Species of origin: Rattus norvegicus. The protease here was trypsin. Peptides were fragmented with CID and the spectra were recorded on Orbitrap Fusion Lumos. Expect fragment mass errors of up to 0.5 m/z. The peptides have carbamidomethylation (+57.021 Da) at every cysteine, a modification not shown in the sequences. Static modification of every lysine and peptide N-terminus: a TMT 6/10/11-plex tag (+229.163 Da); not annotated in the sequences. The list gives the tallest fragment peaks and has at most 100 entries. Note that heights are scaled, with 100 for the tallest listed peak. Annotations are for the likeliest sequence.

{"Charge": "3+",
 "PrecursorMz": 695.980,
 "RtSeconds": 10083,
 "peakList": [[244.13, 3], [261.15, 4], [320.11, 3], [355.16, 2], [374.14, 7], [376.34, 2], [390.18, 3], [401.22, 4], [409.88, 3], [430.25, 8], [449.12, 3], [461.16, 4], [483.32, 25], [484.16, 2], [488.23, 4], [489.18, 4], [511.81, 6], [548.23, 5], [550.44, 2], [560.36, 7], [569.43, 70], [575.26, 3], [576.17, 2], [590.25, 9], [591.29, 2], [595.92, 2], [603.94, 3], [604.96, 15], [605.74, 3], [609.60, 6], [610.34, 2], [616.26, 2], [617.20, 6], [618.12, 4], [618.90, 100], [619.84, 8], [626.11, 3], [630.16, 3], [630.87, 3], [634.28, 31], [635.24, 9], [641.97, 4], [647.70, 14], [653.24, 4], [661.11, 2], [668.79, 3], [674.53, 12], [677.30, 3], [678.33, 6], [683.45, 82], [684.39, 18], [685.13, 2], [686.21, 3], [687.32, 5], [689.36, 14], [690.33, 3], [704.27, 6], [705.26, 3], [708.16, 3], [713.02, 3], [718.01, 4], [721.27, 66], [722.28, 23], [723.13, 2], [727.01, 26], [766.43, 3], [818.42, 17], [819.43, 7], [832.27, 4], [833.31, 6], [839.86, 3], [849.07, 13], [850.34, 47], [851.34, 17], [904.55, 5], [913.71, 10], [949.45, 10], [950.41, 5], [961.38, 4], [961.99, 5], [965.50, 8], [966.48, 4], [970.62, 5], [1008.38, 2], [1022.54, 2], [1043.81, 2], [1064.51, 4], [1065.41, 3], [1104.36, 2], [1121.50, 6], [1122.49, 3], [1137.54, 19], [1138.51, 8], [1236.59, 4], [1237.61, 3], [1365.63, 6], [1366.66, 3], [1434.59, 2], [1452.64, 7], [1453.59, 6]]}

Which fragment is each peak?
y2: 261.15
y3: 390.18
y5: 634.28
y6: 721.27
y7: 850.34
y8: 949.45
y9: 1064.51
y10: 1121.50
b2: 430.25
b3: 590.25
b4: 689.36
b5: 818.42
b6: 965.50
b6^2+: 483.32
b7: 1022.54
b8: 1137.54
b8^2+: 569.43
b9: 1236.59
b9^2+: 618.90
b10: 1365.63
b10^2+: 683.45
b11: 1452.64
b11^2+: 727.01
b13^2+: 849.07
b14^2+: 913.71
y2-NH3: 244.13
y5-H2O: 616.26
y5-NH3: 617.20
y6-NH3: 704.27
y7-NH3: 833.31
b10-H2O^2+: 674.53
b3 isotope: 591.29
y5 isotope: 635.24
b4 isotope: 690.33
y6-NH3 isotope: 705.26
y6 isotope: 722.28
b5 isotope: 819.43
y7 isotope: 851.34
y8 isotope: 950.41
b6 isotope: 966.48
y9 isotope: 1065.41
y10 isotope: 1122.49
b8 isotope: 1138.51
b9 isotope: 1237.61
b10 isotope: 1366.66
b11 isotope: 1453.59

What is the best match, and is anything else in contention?
TVCVEM[Oxidation]GDVESPFENQ - 99%

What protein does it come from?
4-trimethylaminobutyraldehyde dehydrogenase (Aldh9a1, A0A0G2JSI1), residues 506 to 521.

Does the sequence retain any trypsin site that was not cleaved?
None were missed.

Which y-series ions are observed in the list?
y2, y3, y5, y6, y7, y8, y9 and y10.

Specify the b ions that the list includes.
b2, b3, b4, b5, b6, b7, b8, b9, b10, b11, b13 and b14.